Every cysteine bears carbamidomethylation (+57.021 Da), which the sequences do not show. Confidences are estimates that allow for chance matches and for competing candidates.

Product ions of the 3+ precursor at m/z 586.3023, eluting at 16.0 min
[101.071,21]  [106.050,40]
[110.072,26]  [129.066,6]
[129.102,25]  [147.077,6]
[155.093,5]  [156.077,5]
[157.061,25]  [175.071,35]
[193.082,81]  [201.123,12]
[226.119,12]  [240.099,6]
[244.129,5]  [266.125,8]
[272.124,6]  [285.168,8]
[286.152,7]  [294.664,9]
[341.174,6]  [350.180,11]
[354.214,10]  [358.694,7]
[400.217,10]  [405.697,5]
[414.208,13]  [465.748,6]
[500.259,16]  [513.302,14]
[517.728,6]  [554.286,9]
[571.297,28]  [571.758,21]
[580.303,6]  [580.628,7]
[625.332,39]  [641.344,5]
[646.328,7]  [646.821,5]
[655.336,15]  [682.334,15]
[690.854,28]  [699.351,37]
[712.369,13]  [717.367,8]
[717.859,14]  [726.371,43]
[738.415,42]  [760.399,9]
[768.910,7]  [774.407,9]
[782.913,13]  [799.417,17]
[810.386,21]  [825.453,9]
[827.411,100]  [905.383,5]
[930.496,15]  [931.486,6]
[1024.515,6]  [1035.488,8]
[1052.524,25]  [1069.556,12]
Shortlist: {"QRSQAQQPQKEAALSS": "secure"}
Modifications: none | Calculated monoisotopic mass: 1755.8864 Da | Mass error: -0.7 ppm | Backbone bonds with an ion: 11 of 15
Annotation: [(101.071, "a1"), (106.050, "y1"), (175.071, "y2-H2O"), (193.082, "y2"), (201.123, "internal-LS"), (226.119, "internal-QP"), (272.124, "internal-EAA"), (285.168, "b2"), (286.152, "b5 2+"), (341.174, "b6-H2O 2+"), (350.180, "b6 2+"), (354.214, "internal-PQK"), (400.217, "internal-KEAA"), (405.697, "b7-NH3 2+"), (414.208, "b7 2+"), (465.748, "y9 2+"), (500.259, "b4"), (571.297, "b5"), (580.303, "precursor-H2O 3+"), (580.628, "precursor-NH3 3+"), (625.332, "internal-PQKEAA"), (646.328, "b11-H2O 2+"), (646.821, "b11-NH3 2+"), (655.336, "b11 2+"), (682.334, "b6-NH3"), (690.854, "b12 2+"), (699.351, "b6"), (717.367, "b13-H2O 2+"), (717.859, "b13-NH3 2+"), (726.371, "b13 2+"), (774.407, "b14-NH3 2+"), (782.913, "b14 2+"), (799.417, "a7"), (810.386, "b7-NH3"), (827.411, "b7"), (930.496, "y9"), (1035.488, "b9-NH3"), (1052.524, "b9")]

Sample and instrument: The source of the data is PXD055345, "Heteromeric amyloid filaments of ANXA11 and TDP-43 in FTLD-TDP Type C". Organism(s): Homo sapiens. Recorded for this sample: material: prefrontal cortex, sarkosyl-insoluble filament extract; clinical group: FTLD-TDP type C; extract: sarkosyl-insoluble, chymotrypsin digest; fraction: 1. Digestion enzyme: chymotrypsin. Acquired on Q Exactive Plus with HCD.